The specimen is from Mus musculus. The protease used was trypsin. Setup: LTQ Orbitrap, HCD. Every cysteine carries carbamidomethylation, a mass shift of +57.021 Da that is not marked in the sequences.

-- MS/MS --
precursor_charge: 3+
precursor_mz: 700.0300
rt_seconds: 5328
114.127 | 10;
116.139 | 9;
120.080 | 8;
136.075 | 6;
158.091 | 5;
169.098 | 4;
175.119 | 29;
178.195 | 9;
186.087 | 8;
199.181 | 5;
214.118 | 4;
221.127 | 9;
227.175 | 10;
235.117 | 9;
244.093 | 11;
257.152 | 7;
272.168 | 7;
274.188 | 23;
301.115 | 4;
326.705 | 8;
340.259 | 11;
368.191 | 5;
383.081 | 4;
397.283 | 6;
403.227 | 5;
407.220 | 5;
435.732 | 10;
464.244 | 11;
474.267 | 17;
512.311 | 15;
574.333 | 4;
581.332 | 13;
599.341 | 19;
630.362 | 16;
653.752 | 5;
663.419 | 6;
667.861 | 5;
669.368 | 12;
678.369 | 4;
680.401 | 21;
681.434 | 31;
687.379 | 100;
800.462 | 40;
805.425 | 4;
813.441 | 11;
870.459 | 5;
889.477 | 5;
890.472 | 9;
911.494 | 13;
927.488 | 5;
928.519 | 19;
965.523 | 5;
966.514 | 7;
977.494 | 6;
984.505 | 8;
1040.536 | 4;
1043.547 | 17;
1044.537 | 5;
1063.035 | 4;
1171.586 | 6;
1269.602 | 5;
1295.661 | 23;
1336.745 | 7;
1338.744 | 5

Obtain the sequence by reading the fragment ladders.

Precursor m/z 700.0300 at 3+ works out to 2097.068 Da neutral mass.

y ions in order from the C-terminus, measured from water plus a proton (19.018):
y1 175.119: +156.101 = R
y2 274.188: +99.069 = V
y3 403.227: +129.039 = E
y4 474.267: +71.040 = A
y ion 630.362: +156.095 = a gap, perhaps R, or G + V
y ion 687.379: +57.017 = G
y ion 800.462: +113.083 = L/I
y ion 928.519: +128.057 = Q
y ion 1043.547: +115.028 = D
Last y ion to MH+: 1054.53 = an open gap

The b ions, taken from the N-terminus, build up from a proton (1.007):
b2 227.175: +226.168 = perhaps L/I + L/I
b3 340.259: +113.084 = L/I
b4 397.283: +57.024 = G
b5 512.311: +115.028 = D
b6 599.341: +87.030 = S
b8 813.441: +214.100 = a gap, perhaps D + V
b9 870.459: +57.018 = G
b10 927.488: +57.029 = G
b11 984.505: +57.017 = G

Given the precursor mass, the b ion at 984.505 and the y ion at 1043.547 break bonds that are 71.03 apart: A

Result: {226.168}LGDS{214.100}GGGADQLG{156.095}AEVR, incomplete where a mass is shown. L = Leu or Ile.

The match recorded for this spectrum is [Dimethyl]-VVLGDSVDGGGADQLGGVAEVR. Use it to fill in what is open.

The gap of 226.168 is [Dimethyl]-VV, calculated 226.168.
The gap of 214.100 is VD, calculated 214.095.
The gap of 156.095 is GV, calculated 156.090.
Whole peptide: calculated 2097.070 Da, measured 2097.068.

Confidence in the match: 90%
Peak labels: 158.091 (y1-NH3), 175.119 (y1), 186.087 (int(GGA)), 199.181 (a2), 214.118 (int(GGV)), 227.175 (b2), 244.093 (int(DQ)), 274.188 (y2), 301.115 (int(GGAD)), 340.259 (b3), 397.283 (b4), 403.227 (y3), 474.267 (y4), 512.311 (b5), 581.332 (b6-H2O), 599.341 (b6), 630.362 (y6), 669.368 (y7-H2O), 680.401 (b7-H2O), 687.379 (y7), 800.462 (y8), 813.441 (b8), 870.459 (b9), 911.494 (y9-NH3), 927.488 (b10), 928.519 (y9), 977.494 (y21-NH3++), 984.505 (b11), 1043.547 (y10), 1171.586 (y12)